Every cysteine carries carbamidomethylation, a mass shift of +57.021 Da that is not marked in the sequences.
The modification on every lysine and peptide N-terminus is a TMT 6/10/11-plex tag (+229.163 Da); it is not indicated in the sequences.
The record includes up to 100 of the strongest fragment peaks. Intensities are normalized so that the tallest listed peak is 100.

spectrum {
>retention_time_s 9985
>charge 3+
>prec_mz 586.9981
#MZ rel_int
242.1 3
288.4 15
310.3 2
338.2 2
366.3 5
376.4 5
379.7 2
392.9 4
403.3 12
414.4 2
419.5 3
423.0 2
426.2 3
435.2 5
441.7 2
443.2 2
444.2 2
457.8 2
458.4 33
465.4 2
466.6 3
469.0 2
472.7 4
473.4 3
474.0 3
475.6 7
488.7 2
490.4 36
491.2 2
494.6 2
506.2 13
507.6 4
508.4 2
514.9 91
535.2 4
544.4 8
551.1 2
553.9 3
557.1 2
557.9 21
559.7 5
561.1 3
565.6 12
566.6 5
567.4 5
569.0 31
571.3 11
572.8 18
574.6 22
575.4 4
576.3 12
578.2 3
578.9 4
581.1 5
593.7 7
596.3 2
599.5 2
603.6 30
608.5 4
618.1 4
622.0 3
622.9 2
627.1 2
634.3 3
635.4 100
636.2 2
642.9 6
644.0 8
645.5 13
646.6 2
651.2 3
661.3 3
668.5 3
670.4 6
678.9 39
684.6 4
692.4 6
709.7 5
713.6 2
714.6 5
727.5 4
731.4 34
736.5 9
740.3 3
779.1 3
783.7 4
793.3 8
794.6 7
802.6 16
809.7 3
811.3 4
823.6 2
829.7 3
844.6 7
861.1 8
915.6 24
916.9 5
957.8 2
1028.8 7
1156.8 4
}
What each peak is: y2 +IR 288.4, y3 +D 403.3, y4 +S 490.4, y5 +L 603.6, y6 +Q 731.4, y7 +L 844.6, y11++ 644.0, b5 802.6, b6 +L 915.6, b6++ 458.4, b7 +L 1028.8, b7++ 514.9, b8 +Q 1156.8, b9++ +L 635.4, b10++ +S 678.9, b11++ +D 736.5, a4 645.5
Leading candidate: NELSELLQLSDIR (0.99)
Precursor error: -0.1 ppm
Backbone bonds with an ion: 8 of 12
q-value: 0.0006
Protein match: T-cell activation inhibitor, mitochondrial (TCAIM, Q66JZ4)
Species: Mus musculus
Order taken from the database: N1-E2, L3-E5, I12-R13

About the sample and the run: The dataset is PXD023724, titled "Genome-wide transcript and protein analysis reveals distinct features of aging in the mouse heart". Source organism: Mus musculus. The protein sample was treated with trypsin for digestion. Setup: Orbitrap Fusion, CID. Fragment m/z values are accurate only to about 0.5.